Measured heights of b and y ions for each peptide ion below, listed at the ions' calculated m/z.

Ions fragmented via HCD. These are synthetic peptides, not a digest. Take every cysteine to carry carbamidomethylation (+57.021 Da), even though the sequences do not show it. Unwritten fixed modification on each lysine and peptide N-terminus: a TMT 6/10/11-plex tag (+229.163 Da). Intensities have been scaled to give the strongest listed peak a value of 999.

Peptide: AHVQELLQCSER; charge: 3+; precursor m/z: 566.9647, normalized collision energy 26
175.119 60 y1+
219.637 10 b2++
269.171 40 b3++
301.207 10 b1+
304.162 10 y2+
333.200 420 b4++
340.145 60 y5++
391.194 60 y3+
396.687 70 y6++
397.722 999 b5++
438.266 250 b2+
453.229 30 y7++
454.264 839 b6++
510.806 210 b7++
517.750 10 y8++
537.335 240 b3+
551.224 270 y4+
574.835 140 b8++
581.780 50 y9++
631.314 40 y10++
654.850 40 b9++
665.393 50 b4+
679.283 559 y5+
762.888 20 b11++
792.367 519 y6+
794.436 90 b5+
905.451 200 y7+
907.520 70 b6+
1020.604 40 b7+
1034.494 260 y8+
1162.552 50 y9+

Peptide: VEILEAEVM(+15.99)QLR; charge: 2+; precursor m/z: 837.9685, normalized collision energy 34
175.119 410 y1+
288.203 80 y2+
329.239 549 b1+
416.262 100 y3+
458.281 999 b2+
571.365 509 b3+
662.365 130 y5+
684.449 340 b4+
813.492 529 b5+
862.445 90 y7+
884.529 270 b6+
991.488 80 y8+
1013.572 549 b7+
1104.572 130 y9+
1112.640 160 b8+
1217.656 80 y10+
1346.698 100 y11+

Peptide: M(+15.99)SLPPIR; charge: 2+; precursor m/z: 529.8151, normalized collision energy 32
175.119 999 y1+
377.206 90 b1+
385.256 20 y3+
464.238 90 b2+
482.309 230 y4+
577.322 480 b3+
595.393 200 y5+
674.374 30 b4+
682.425 250 y6+
884.511 110 b6+

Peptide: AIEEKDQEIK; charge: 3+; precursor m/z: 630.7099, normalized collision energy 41
301.207 789 b1+
376.276 979 y1+
414.291 400 b2+
489.360 490 y2+
543.334 420 b3+
572.834 999 b6++
609.877 150 y6++
618.402 210 y3+
636.864 140 b7++
672.377 290 b4+
674.398 210 y7++
701.385 699 b8++
738.919 260 y8++
746.461 669 y4+
757.927 210 b9++
795.461 200 y9++
861.488 270 y5+
1144.661 60 b6+

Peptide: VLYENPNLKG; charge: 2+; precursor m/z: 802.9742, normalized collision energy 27
329.239 659 b1+
433.297 250 y2+
442.323 490 b2+
546.381 70 y3+
605.386 280 b3+
638.859 30 y9++
660.424 40 y4+
734.429 410 b4+
757.477 669 y5+
765.458 999 b9++
848.472 470 b5+
871.520 370 y6+
1000.562 220 y7+
1059.567 50 b7+
1163.626 280 y8+
1172.651 60 b8+
1276.710 330 y9+

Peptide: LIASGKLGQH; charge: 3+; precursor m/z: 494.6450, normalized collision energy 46
156.077 999 y1+
341.157 40 y3+
343.254 500 b1+
454.241 10 y4+
456.338 310 b2+
514.847 340 b6++
527.375 150 b3+
571.389 60 b7++
599.900 60 b8++
614.407 60 b4+
671.429 40 b5+

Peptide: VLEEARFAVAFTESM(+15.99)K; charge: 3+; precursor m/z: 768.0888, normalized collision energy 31
305.675 40 y3++
329.239 420 b1+
376.276 509 y1+
420.720 30 y5++
442.323 180 b2+
464.277 320 b6++
494.255 50 y6++
523.311 90 y2+
537.811 70 b7++
571.365 270 b3+
573.329 100 b8++
610.343 340 y3+
622.864 220 b9++
658.382 330 b10++
700.408 899 b4+
731.916 360 b11++
739.386 200 y4+
771.445 100 b5+
782.440 270 b12++
801.929 999 y12++
840.433 210 y5+
846.962 579 b13++
866.451 190 y13++
890.478 230 b14++
930.972 80 y14++
963.995 110 b15++
987.502 460 y6+
1058.539 190 y7+
1157.607 50 y8+
1228.645 60 y9+
1244.720 60 b9+
1315.757 40 b10+
1375.713 50 y10+
1462.826 40 b11+

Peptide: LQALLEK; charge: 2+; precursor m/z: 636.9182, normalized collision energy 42
343.254 999 b1+
376.276 819 y1+
471.313 849 b2+
505.318 440 y2+
542.350 689 b3+
618.402 360 y3+
655.434 519 b4+
731.486 200 y4+
768.518 210 b5+
802.524 200 y5+
897.561 120 b6+
930.582 140 y6+

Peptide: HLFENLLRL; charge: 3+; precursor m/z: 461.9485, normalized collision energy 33
184.118 70 b1++
240.660 90 b2++
288.203 120 y2+
314.194 110 b3++
367.229 999 b1+
378.716 160 b4++
401.287 280 y3+
435.737 110 b5++
480.313 799 b2+
492.279 20 b6++
514.371 170 y4+
627.382 130 b3+
628.414 410 y5+
756.424 60 b4+
757.457 360 y6+
870.467 40 b5+
904.525 90 y7+